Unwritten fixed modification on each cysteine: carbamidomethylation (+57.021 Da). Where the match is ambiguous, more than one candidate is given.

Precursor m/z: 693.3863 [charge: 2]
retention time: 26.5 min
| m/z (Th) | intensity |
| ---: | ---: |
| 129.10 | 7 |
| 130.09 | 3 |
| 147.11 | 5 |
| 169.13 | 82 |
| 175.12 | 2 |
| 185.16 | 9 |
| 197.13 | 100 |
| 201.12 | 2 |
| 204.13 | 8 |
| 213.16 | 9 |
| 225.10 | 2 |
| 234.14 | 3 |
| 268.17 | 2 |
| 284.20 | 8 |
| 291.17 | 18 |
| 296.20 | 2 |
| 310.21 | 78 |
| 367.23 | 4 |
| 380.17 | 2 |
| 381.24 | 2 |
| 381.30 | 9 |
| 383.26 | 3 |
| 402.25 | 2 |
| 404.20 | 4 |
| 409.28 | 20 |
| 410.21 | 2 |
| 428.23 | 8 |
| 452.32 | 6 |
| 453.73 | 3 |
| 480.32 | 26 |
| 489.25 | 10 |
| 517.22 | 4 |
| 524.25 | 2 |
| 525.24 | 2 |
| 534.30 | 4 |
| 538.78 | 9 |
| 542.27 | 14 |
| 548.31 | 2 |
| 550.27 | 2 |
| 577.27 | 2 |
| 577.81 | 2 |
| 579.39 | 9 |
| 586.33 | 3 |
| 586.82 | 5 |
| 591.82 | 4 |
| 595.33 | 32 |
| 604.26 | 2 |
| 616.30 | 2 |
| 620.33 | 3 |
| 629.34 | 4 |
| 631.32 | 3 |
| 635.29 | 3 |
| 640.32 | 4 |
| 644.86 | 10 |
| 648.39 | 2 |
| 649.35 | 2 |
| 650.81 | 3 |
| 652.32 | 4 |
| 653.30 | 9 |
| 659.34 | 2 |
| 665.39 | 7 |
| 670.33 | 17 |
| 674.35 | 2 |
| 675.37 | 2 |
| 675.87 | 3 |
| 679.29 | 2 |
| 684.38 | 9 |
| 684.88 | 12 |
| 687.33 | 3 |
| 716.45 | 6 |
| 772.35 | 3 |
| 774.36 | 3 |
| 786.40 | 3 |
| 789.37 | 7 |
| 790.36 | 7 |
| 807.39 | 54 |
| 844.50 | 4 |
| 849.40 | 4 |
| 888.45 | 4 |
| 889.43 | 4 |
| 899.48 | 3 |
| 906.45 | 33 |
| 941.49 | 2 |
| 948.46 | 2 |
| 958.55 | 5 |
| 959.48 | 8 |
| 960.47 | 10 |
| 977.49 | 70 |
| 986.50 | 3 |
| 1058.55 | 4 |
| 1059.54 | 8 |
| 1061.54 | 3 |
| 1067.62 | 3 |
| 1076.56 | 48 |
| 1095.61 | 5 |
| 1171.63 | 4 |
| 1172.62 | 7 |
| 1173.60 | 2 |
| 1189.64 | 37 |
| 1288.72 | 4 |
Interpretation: PVLVAVHQNHSGK
Reliability: 0.99
Modifications: none
Formula: C61H100N20O17
Bond coverage: 12 of 12
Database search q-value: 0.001
Termini: one end was not made by the enzyme
Peaks accounted for: 129.10 is y1-H2O | 130.09 is y1-NH3 | 147.11 is y1 | 169.13 is a2 | 185.16 is int. VL-CO | 197.13 is b2 | 204.13 is y2 | 213.16 is int. VL | 225.10 is int. HS | 284.20 is int. LVA | 291.17 is y3 | 310.21 is b3 | 380.17 is int. HQN | 383.26 is int. VLVA | 404.20 is y7 2+ | 409.28 is b4 | 410.21 is y4-H2O | 428.23 is y4 | 452.32 is a5 | 453.73 is y8 2+ | 480.32 is b5 | 489.25 is y9 2+ | 517.22 is int. HQNH | 524.25 is y5-H2O | 525.24 is y5-NH3 | 538.78 is y10 2+ | 542.27 is y5 | 548.31 is b10 2+ | 579.39 is b6 | 586.82 is y11-NH3 2+ | 591.82 is b11 2+ | 595.33 is y11 2+ | 620.33 is b12 2+ | 644.86 is y12 2+ | 652.32 is y6-H2O | 653.30 is y6-NH3 | 670.33 is y6 | 684.38 is p-H2O 2+ | 684.88 is p-NH3 2+ | 716.45 is b7 | 789.37 is y7-H2O | 790.36 is y7-NH3 | 807.39 is y7 | 844.50 is b8 | 888.45 is y8-H2O | 889.43 is y8-NH3 | 906.45 is y8 | 958.55 is b9 | 959.48 is y9-H2O | 960.47 is y9-NH3 | 977.49 is y9 | 1058.55 is y10-H2O | 1059.54 is y10-NH3 | 1067.62 is a10 | 1076.56 is y10 | 1095.61 is b10 | 1171.63 is y11-H2O | 1172.62 is y11-NH3 | 1189.64 is y11 | 1288.72 is y12

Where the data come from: Sample details: organism: Metallosphaera javensis; material: whole cells; treatment: none (host monoculture). Proteins were cut into peptides with trypsin. Acquired on Orbitrap Exploris 480 with HCD.